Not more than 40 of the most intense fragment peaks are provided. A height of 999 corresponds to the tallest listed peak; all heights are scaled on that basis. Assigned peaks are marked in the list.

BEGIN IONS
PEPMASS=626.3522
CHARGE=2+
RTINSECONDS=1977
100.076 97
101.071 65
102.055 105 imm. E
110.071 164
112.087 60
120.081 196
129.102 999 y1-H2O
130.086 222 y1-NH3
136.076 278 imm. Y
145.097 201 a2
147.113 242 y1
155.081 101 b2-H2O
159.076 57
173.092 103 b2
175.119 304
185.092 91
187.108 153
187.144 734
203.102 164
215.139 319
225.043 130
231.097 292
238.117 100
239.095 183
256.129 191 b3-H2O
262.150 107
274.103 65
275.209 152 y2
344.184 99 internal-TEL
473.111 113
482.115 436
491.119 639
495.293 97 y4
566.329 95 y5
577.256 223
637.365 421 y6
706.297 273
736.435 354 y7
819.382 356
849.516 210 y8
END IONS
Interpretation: ATTELVAAGYKK
How sure: almost certain, 99%
Mods: none
Chemical formula: C56H94N14O18
Theoretical neutral mass: 1250.6871 Da
Cleavages seen: 8 of 11

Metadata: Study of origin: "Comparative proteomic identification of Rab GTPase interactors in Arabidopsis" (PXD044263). This one is from Arabidopsis thaliana. Sample details: strain: Col-0; material: roots; treatment: naphthyl acetic acid; dose: 5 µM; time: 3 days after treatment (17 days growth); medium: 0.3x Murashige and Skoog, 1% sucrose, liquid; extract: anti-GFP co-immunoprecipitation of crosslinked microsomes. The digest was prepared with trypsin. Which instrument? Q Exactive.